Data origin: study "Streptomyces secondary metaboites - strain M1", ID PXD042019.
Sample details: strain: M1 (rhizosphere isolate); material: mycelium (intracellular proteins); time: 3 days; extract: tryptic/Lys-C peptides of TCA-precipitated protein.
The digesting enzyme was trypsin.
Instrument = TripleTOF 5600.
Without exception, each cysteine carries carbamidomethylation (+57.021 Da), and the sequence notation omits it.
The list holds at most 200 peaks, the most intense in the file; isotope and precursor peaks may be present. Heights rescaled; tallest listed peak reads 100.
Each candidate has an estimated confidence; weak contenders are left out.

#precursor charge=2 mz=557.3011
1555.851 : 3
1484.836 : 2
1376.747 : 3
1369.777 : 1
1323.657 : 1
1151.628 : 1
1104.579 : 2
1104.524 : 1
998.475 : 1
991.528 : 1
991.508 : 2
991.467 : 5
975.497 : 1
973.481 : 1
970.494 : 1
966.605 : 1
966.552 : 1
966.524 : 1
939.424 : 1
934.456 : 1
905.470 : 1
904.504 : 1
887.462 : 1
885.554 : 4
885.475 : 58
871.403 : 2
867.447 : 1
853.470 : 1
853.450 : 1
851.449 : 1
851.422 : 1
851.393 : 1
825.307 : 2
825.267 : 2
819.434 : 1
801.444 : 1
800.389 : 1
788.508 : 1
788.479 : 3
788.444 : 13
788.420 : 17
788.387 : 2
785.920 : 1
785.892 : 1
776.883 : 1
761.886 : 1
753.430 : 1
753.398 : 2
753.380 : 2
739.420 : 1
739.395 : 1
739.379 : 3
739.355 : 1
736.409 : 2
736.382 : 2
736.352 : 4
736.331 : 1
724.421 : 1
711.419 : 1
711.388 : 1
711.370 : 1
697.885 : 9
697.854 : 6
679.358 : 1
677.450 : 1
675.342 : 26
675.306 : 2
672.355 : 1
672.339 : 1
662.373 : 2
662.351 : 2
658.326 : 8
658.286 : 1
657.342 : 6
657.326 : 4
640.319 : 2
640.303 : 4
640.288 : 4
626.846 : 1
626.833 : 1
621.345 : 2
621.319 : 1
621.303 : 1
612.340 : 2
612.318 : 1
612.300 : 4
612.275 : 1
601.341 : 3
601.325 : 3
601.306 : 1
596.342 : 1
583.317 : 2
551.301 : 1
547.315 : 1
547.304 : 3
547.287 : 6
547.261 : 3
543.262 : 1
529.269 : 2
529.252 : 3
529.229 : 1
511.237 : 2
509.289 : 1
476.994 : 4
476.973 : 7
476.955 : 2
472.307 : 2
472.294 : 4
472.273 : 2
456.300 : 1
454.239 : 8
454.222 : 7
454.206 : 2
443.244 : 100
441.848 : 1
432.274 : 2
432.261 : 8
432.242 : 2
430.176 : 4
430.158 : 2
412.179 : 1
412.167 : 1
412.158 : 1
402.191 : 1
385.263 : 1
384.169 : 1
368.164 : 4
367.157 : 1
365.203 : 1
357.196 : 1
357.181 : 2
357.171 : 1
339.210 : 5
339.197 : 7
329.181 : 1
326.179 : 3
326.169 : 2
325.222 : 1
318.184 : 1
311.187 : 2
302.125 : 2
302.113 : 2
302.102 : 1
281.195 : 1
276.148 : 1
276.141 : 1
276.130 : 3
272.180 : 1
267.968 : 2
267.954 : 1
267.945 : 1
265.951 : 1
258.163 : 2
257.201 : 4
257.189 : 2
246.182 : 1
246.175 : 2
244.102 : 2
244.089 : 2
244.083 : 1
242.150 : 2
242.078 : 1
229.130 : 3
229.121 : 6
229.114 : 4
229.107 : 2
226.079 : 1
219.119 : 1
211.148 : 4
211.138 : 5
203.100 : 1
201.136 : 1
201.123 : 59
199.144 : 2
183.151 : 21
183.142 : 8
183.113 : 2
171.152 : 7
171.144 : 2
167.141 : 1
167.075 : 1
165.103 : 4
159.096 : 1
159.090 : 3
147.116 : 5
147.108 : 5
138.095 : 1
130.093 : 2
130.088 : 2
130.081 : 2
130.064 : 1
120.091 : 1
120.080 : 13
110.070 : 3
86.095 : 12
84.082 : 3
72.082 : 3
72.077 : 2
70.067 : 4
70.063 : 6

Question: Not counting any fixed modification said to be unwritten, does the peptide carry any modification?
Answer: No modification to report.

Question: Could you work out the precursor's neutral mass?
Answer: 1112.588 Da, which is the difference m/z − 1.00728 multiplied by 2.

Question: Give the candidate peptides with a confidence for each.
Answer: DLPIQDWVK, almost certain, 99%

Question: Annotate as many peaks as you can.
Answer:
- imm. P, 70.067
- imm. V, 72.082
- imm. L/I, 86.095
- y1-NH3+, 130.088
- imm. W, 159.090
- a2+, 201.123
- b2+, 229.121
- internal-IQ, 242.150
- y2+, 246.182
- internal-DW, 302.113
- b3+, 326.169
- y3+, 432.261
- y7++, 443.244
- y4-H2O+, 529.269
- y4+, 547.287
- internal-PIQDW, 640.303
- y5-H2O+, 657.342
- y5-NH3+, 658.326
- y5+, 675.342
- internal-PIQDWV, 739.379
- y6+, 788.420
- b7-NH3+, 851.393
- y7+, 885.475

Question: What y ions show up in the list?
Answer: y2, y3, y4, y5, y6 and y7.

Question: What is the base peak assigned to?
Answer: m/z 443.244: y7++, the last 7 residues (PIQDWVK), charge 2+.

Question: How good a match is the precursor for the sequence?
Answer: Calculated m/z: 557.3006; error: +0.9 ppm.